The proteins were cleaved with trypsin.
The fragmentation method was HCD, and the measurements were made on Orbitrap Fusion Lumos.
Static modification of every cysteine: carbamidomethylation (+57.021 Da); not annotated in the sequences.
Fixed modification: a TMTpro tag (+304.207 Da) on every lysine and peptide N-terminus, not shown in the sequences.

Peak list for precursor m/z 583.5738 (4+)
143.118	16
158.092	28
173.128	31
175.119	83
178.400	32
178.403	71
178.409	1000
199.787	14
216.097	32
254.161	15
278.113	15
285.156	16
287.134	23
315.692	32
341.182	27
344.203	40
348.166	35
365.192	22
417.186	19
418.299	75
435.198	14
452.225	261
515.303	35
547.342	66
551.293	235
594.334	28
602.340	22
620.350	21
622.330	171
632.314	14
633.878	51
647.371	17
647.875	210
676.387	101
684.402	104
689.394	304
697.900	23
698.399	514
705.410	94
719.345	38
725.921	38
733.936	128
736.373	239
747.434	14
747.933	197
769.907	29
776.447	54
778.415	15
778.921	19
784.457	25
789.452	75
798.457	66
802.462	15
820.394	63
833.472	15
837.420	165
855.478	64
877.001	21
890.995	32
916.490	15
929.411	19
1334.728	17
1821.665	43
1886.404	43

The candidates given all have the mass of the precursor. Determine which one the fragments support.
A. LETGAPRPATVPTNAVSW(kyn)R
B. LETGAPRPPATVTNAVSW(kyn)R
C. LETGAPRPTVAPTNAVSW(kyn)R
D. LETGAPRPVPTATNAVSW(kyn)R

B.

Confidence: 90%
Ion assignments: 698.399 is b11(2+) | 689.394 is b11-18(2+) | 452.225 is y3 | 736.373 is y6 | 551.293 is y4 | 647.875 is b10(2+) | 747.933 is b12(2+) | 622.330 is y5 | 837.420 is y7 | 705.410 is b4 | 175.119 is y1 | 418.299 is b1 | 789.452 is b13-18(2+) | 547.342 is b2 | 798.457 is b13(2+) | 855.478 is b14(2+) | 820.394 is y7-17 | 776.447 is b5 | 719.345 is y6-17 | 515.303 is b7(2+) | 348.166 is y2-17 | 216.097 is internal TN | 890.995 is b15(2+) | 769.907 is y14-17(2+) | 158.092 is y1-17 | 287.134 is internal TNA | 365.192 is y2 | 620.350 is internal PRPPAT | 778.921 is y14(2+)+i | 285.156 is internal NAV | 254.161 is internal PR | 778.415 is y14(2+) | 278.113 is internal SW(kyn) | 435.198 is y3-17